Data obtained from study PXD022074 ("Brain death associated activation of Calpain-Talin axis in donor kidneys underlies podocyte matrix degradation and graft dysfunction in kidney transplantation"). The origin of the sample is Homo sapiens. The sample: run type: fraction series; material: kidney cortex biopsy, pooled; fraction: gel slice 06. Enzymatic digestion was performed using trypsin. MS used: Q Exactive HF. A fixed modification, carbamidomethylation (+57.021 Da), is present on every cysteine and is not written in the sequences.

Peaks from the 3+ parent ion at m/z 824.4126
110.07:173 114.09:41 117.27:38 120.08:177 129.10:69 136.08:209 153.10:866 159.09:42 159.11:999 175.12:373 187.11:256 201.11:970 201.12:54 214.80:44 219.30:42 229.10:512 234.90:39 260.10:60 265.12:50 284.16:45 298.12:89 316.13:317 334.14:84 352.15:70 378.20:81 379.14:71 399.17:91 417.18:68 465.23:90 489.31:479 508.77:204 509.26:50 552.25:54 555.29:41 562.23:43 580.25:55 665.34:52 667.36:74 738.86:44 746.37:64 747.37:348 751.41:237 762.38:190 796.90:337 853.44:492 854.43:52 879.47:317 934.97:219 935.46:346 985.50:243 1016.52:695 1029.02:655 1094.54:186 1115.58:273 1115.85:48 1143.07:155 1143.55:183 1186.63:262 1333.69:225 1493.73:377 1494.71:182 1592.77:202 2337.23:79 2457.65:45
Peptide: SVPMSTYLVCFAVHQFDSVKR, probability 0.99
Modifications: only the fixed ones; Mass error: +0.9 ppm; Backbone bonds with an ion: 16 of 20; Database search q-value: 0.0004; Source protein: Glutamyl aminopeptidase (ENPEP, Q07075); Protein's organism: Homo sapiens; Residues whose order the peaks leave open: S1-V2, F16-D17, S18-K20
Fragment matches:
* 159.11 = a(2)
* 201.11 = int. PM-CO
* 1016.52 = y(8)
* 1029.02 = y(17)^2
* 229.10 = int. PM
* 853.44 = y(14)^2
* 489.31 = y(4)
* 1493.73 = y(12)
* 175.12 = y(1)
* 747.37 = y(12)^2
* 796.90 = y(13)^2
* 316.13 = int. PMS
* 879.47 = y(7)
* 1115.58 = y(9)
* 1186.63 = y(10)
* 187.11 = b(2)
* 985.50 = y(16)^2
* 751.41 = y(6)
* 1333.69 = y(11)
* 934.97 = y(15)^2
* 136.08 = immonium Y
* 508.77 = y(8)^2
* 1592.77 = b(14)
* 762.38 = y(19)^3
* 1094.54 = y(18)^2
* 120.08 = immonium F
* 110.07 = immonium H
* 1143.07 = y(19)^2
* 465.23 = int. STYL
* 298.12 = int. PMS-H2O
* 334.14 = int. STY-H2O
* 378.20 = int. TYL
* 667.36 = y(11)^2
* 379.14 = int. CFA
* 352.15 = int. STY
* 417.18 = int. PMST
* 260.10 = int. VC
* 580.25 = int. PMSTY
* 265.12 = int. TY
* 284.16 = b(3)
* 738.86 = y(12)-NH3^2